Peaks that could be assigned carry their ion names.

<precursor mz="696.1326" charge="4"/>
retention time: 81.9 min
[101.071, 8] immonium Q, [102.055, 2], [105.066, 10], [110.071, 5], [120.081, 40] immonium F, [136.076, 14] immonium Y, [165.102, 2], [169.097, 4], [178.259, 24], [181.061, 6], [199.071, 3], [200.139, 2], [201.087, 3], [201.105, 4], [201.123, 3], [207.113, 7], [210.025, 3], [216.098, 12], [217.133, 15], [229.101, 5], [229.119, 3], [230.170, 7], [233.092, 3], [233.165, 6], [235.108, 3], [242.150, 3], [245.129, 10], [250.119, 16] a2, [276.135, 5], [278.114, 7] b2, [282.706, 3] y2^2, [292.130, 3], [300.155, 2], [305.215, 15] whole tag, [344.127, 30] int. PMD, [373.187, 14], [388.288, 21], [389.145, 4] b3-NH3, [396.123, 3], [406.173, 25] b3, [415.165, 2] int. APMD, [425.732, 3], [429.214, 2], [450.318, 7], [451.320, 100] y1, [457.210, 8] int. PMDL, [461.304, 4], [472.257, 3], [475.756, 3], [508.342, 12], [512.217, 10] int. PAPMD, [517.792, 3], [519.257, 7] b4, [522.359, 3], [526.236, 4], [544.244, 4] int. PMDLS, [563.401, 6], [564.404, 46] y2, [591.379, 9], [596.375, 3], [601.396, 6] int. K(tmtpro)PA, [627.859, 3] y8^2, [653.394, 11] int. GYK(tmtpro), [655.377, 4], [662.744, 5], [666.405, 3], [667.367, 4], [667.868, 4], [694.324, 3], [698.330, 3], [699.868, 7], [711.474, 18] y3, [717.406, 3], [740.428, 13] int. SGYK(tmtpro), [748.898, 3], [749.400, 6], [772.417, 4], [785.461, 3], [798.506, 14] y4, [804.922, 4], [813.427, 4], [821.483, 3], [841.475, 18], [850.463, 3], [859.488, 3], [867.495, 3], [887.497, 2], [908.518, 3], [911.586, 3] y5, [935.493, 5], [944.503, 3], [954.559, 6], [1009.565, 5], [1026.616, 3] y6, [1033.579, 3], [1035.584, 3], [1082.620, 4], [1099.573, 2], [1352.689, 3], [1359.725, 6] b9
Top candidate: NYQLTSGYK(tmtpro)PAPMDLSFIK(tmtpro), 99%
Mods: a TMTpro tag on K9 and a TMTpro tag on K19 | Elemental formula: C116[13C]14H203N25[15N]4O35S | Error: -2.0 ppm | Share of listed intensity explained: 52% | Bond coverage: 11 of 18 | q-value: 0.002 | Protein: Ryanodine receptor 2 (Ryr2, E9Q401) | Precursor neutral mass: 2780.501 Da | Stretches of unproven order: N1-Y2, T5-K9, P10-A11, P12-M13

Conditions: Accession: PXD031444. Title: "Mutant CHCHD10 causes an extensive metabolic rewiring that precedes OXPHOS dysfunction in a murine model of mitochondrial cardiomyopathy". The biological material was derived from Mus musculus. The sample: material: heart. The proteins were cleaved with trypsin. Measured on Orbitrap Fusion Lumos (HCD).